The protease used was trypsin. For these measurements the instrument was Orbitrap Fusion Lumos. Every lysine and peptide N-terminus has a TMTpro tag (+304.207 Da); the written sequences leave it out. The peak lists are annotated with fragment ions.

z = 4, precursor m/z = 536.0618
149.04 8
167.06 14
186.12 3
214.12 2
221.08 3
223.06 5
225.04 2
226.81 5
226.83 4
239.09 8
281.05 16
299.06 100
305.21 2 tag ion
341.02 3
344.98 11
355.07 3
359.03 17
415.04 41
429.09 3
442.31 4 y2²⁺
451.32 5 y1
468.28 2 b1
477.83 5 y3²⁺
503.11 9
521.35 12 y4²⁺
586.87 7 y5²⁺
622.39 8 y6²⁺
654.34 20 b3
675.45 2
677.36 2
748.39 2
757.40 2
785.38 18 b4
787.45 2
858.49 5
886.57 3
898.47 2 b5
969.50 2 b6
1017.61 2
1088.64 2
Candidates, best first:
1. YADMLAMSAKK	99%
Elemental formula: C77[13C]21H164N16[15N]6O25S2 | Calculated monoisotopic mass: 2140.2206 Da | Precursor error: -1.2 ppm | Intensity explained: 24% | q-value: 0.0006